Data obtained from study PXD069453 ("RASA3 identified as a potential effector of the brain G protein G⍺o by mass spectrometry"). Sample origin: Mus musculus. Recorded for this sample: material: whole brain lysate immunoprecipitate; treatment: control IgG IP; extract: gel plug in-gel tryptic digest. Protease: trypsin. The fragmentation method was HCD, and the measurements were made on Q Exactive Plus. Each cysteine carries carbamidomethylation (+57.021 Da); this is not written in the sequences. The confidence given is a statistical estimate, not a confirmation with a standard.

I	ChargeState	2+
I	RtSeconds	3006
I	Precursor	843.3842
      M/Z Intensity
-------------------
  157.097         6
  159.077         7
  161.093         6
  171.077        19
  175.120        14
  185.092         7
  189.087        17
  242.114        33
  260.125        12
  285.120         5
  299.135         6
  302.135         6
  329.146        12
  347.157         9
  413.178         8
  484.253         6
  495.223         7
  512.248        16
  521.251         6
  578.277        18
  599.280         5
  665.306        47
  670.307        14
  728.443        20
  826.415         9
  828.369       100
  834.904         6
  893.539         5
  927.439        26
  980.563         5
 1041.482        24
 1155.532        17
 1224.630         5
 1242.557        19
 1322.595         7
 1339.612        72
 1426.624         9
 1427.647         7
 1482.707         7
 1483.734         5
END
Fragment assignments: y8 at 828.37; y13 at 1339.61; y7 at 665.31; b3-H2O at 242.11; y9 at 927.44; y10 at 1041.48; b2-H2O at 171.08; y12 at 1242.56; y6 at 578.28; y11 at 1155.53; b2 at 189.09; internal-PSNNV at 512.25; y1 at 175.12; y13^2+ at 670.31; b4-H2O at 329.15; b3 at 260.13; b4 at 347.16; internal-PSNN at 413.18; internal-AS at 159.08; y13-NH3 at 1322.60; internal-SP at 185.09; y5 at 521.25; internal-SP-CO at 157.10; a2 at 161.09; internal-PSN at 299.14
Putative peptide: STASPSNNVYSGGSMAR
Posterior probability: 99%
Mods: none
Elemental formula: C67H108N22O27S
Calculated monoisotopic mass: 1684.7475 Da
Precursor mass error: +3.8 ppm
Share of listed intensity explained: 83%
Source protein: Serine/threonine-protein kinase MARK1 (Mark1, Q8VHJ5)
Protein's organism: Mus musculus
Measured neutral mass: 1684.754 Da